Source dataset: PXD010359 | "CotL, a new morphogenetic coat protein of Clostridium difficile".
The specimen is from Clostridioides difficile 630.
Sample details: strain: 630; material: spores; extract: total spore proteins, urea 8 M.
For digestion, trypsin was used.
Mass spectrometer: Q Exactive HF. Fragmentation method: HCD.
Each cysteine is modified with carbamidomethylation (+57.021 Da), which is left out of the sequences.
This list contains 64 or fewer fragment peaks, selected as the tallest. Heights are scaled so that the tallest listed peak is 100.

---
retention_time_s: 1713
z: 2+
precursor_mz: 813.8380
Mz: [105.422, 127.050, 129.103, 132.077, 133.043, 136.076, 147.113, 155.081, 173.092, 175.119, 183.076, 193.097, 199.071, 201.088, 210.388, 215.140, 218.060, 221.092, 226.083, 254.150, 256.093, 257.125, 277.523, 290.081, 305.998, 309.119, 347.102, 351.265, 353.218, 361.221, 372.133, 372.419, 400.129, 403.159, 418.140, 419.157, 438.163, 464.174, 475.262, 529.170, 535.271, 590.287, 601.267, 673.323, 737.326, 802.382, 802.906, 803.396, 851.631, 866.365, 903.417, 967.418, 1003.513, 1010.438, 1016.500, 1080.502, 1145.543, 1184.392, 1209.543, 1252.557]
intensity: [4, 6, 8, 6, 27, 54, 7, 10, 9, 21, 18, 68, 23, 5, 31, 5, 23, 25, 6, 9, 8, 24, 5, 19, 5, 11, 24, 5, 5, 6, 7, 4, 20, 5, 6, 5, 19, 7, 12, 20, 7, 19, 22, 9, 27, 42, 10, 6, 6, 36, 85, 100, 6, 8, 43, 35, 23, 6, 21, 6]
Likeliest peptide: EAGCEITEM[Oxidation]DNSVR (confidence 0.99)
Modified residues: oxidation on M9; Molecular formula: C62H103N19O28S2; Theoretical neutral mass: 1625.6661 Da; Precursor error: -2.9 ppm; Explained intensity: 51%; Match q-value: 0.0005
Annotated peaks:
967.418: y8
903.417: y8-64
1016.500: y9-64
866.365: y7
1080.502: y9
133.043: imm. C(cam)
737.326: y6
347.102: int GCE
1145.543: y10-64
1209.543: y10
175.119: y1
529.170: b5-18
400.129: b4-18
590.287: y5
183.076: b2-18
475.262: y4
673.323: y6-64
173.092: a2
361.221: y3
418.140: b4
201.088: b2